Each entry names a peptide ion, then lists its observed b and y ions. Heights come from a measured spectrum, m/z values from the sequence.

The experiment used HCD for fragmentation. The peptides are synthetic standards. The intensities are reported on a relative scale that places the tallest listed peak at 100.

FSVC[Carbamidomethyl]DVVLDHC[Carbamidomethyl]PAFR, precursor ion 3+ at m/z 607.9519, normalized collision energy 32
175.119;9% [y1]|235.108;26% [b2]|322.187;2% [y2]|394.187;11% [y6++]|451.701;8% [y7++]|
490.277;35% [y4]|508.243;18% [y8++]|557.777;25% [y9++]|607.311;26% [y10++]|650.308;24% [y5]|
664.824;36% [y11++]|744.840;100% [y12++]|787.367;34% [y6]|794.374;44% [y13++]|837.890;40% [y14++]|
902.394;35% [y7]|1015.478;45% [y8]|1114.546;31% [y9]|1213.615;5% [y10]|1328.642;7% [y11]

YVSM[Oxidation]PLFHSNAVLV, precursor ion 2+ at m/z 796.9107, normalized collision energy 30
118.086;6% [y1]|231.170;100% [y2]|263.139;68% [b2]|330.239;2% [y3]|350.171;31% [b3]|
497.206;20% [b4]|596.776;24% [b10++]|622.329;5% [y11++]|632.295;83% [b11++]|681.829;8% [b12++]|
707.343;7% [b6]|739.410;15% [y7]|854.412;4% [b7]|886.478;5% [y8]|991.471;9% [b8]|
1096.615;38% [y10]|1192.546;6% [b10]|1243.650;4% [y11]|1263.583;31% [b11]|1330.682;13% [y12]|
1362.651;33% [b12]

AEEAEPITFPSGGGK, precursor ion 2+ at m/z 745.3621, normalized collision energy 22
201.087;12% [b2]|330.130;16% [b3]|401.167;13% [b4]|480.761;5% [y10++]|530.209;44% [b5]|
545.282;2% [y11++]|627.262;1% [b6]|645.322;5% [y13++]|649.330;8% [y7]|740.346;4% [b7]|
750.378;10% [y8]|841.394;4% [b8]|863.462;2% [y9]|960.515;100% [y10]|988.462;4% [b9]|
1089.557;9% [y11]|1160.595;5% [y12]|1289.637;2% [y13]

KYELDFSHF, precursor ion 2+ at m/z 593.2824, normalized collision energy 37
166.086;24% [y1]|292.166;8% [b2]|303.145;100% [y2]|390.177;41% [y3]|421.208;7% [b3]|
534.292;4% [b4]|537.246;17% [y4]|649.319;8% [b5]|652.273;16% [y5]|765.357;16% [y6]|
796.388;4% [b6]|883.420;11% [b7]|894.399;17% [y7]|1057.463;17% [y8]

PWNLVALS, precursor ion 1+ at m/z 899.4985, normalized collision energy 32
284.139;34% [b2]|398.182;100% [b3]|511.266;48% [b4]|610.335;10% [b5]|681.372;9% [b6]|
794.456;4% [b7]

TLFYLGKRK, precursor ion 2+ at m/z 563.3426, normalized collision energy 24
147.113;4% [y1]|215.139;47% [b2]|303.214;5% [y2]|362.207;22% [b3]|382.742;7% [y6++]|
431.309;4% [y3]|456.277;100% [y7++]|488.330;33% [y4]|490.290;12% [b8++]|512.819;15% [y8++]|
525.271;10% [b4]|601.414;30% [y5]|638.355;4% [b5]|764.478;45% [y6]|911.546;69% [y7]|
979.572;3% [b8]

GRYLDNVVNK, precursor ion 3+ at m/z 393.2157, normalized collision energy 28
147.113;30% [y1]|180.616;1% [y3++]|214.130;14% [b2]|230.150;3% [y4++]|261.156;65% [y2]|
303.156;2% [b5++]|360.224;100% [y3]|377.193;43% [b3]|409.711;2% [b7++]|459.293;21% [y4]|
490.277;27% [b4]|573.336;10% [y5]|605.304;62% [b5]|688.362;4% [y6]|719.347;82% [b6]|
818.416;3% [b7]

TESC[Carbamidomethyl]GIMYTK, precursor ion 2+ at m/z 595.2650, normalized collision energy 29
147.113;17% [y1]|231.098;53% [b2]|248.160;14% [y2]|318.130;7% [b3]|411.224;17% [y3]|
436.704;4% [y7++]|480.220;2% [y8++]|542.264;26% [y4]|655.348;5% [y5]|712.370;28% [y6]|
872.400;20% [y7]|959.432;100% [y8]|1088.475;5% [y9]

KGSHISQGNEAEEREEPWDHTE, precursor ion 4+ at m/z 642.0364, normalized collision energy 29
148.060;100% [y1]|186.124;6% [b2]|205.611;10% [b4++]|249.108;33% [y2]|262.153;10% [b5++]|
305.669;31% [b6++]|369.698;27% [b7++]|386.167;27% [y3]|392.667;14% [y6++]|398.209;20% [b8++]|
410.215;73% [b4]|455.230;26% [b9++]|501.194;12% [y4]|519.752;37% [b10++]|523.299;33% [b5]|
555.270;12% [b11++]|594.607;10% [b16+++]|599.760;10% [y9++]|610.331;26% [b6]|619.792;10% [b12++]|
664.281;33% [y10++]|727.326;12% [b19+++]|728.802;27% [y11++]|738.389;12% [b7]|764.321;69% [y12++]|
784.326;24% [y6]|806.695;14% [b21+++]|813.014;14% [y21+++]|828.842;33% [y13++]|885.864;26% [y14++]|
891.406;16% [b16++]|909.454;12% [b9]|914.374;71% [y15++]|978.404;14% [y16++]|1021.920;26% [y17++]

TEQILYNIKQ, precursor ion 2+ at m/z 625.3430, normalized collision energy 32
147.076;100% [y1]|231.098;32% [b2]|275.171;30% [y2]|359.156;39% [b3]|388.255;9% [y3]|
472.240;29% [b4]|502.298;17% [y4]|552.308;23% [b9++]|585.324;18% [b5]|665.362;20% [y5]|
778.446;22% [y6]|862.430;59% [b7]|891.530;52% [y7]|975.515;22% [b8]|1019.588;10% [y8]|
1103.609;22% [b9]

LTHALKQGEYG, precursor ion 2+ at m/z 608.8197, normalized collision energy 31
215.139;5% [b2]|239.103;42% [y2]|352.198;30% [b3]|423.235;24% [b4]|433.224;4% [y8++]|
489.772;8% [b9++]|501.754;100% [y9++]|536.319;18% [b5]|552.278;17% [y10++]|553.225;7% [y5]|
571.304;8% [b10++]|664.414;4% [b6]|681.320;21% [y6]|792.473;4% [b7]|794.404;30% [y7]|
849.494;4% [b8]|865.441;40% [y8]|978.537;15% [b9]|1002.500;16% [y9]

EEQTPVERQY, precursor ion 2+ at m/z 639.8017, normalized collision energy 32
182.081;1% [y1]|259.092;4% [b2]|387.151;7% [b3]|396.206;12% [y6++]|446.730;2% [y7++]|
466.241;9% [y3]|488.199;3% [b4]|595.283;13% [y4]|694.352;7% [y5]|791.405;100% [y6]|
892.452;19% [y7]|1020.511;8% [y8]

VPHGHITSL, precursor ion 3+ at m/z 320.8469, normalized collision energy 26
110.071;9% [immonium H]|132.102;51% [y1]|197.128;21% [b2]|219.134;14% [y2]|264.638;30% [b5++]|
320.182;1% [y3]|321.180;13% [b6++]|334.187;10% [b3]|371.703;25% [b7++]|382.706;1% [y7++]|
391.209;7% [b4]|415.219;14% [b8++]|431.233;3% [y8++]|528.268;100% [b5]|627.346;1% [y6]|
641.352;10% [b6]|742.399;2% [b7]|764.405;1% [y7]